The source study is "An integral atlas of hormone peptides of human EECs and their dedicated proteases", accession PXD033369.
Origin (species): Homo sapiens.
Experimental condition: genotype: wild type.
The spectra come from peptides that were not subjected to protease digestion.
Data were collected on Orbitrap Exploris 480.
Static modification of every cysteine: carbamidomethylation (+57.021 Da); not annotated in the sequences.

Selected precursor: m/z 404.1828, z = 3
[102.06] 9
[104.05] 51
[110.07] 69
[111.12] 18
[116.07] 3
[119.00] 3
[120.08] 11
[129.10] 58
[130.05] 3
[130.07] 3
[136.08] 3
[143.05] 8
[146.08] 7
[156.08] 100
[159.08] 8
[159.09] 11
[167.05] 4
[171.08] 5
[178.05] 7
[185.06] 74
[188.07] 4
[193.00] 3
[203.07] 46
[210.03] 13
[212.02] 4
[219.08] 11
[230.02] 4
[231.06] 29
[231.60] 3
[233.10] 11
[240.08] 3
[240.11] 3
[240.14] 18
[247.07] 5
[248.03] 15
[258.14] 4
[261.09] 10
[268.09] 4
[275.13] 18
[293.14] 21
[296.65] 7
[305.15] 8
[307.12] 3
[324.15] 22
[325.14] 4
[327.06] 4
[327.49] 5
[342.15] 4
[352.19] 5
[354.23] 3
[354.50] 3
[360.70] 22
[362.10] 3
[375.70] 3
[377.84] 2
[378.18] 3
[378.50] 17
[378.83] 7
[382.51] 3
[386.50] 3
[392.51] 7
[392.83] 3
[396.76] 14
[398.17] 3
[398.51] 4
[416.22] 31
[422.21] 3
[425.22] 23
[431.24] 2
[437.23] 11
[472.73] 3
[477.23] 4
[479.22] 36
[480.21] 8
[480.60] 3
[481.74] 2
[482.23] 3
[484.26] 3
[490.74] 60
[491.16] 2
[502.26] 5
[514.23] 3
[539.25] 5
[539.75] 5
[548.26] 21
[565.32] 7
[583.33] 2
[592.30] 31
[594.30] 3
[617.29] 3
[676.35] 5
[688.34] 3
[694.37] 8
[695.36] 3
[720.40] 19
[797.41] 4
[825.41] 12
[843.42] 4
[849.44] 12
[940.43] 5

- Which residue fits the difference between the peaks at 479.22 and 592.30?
  Spacing 113.08 -> leucine or isoleucine (L/I), residue mass 113.08.

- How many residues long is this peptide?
  9 residues.

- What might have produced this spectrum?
  * DDMEKIWHH, very high, 99%

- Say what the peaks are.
  102.06 imm E, 104.05 imm M, 110.07 imm H, 156.08 y1, 159.09 imm W, 203.07 a2, 219.08 int(DM-CO), 231.06 b2, 233.10 int(ME-CO), 240.11 y3++, 240.14 int(EK-H2O), 247.07 int(DM), 258.14 int(EK), 261.09 int(ME), 275.13 y2-H2O, 293.14 y2, 296.65 y4++, 324.15 int(WH), 352.19 y5-NH3++, 360.70 y5++, 362.10 b3, 398.51 parent-NH3+++, 416.22 y6-H2O++, 425.22 y6++, 437.23 int(IWH), 479.22 y3, 481.74 y7-H2O++, 482.23 y7-NH3++, 490.74 y7++, 539.25 y8-H2O++, 539.75 y8-NH3++, 548.26 y8++, 565.32 int(KIWH), 592.30 y4, 720.40 y5, 849.44 y6

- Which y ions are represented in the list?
  y1, y2, y3, y4, y5, y6, y7 and y8.

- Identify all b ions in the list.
  b2 and b3.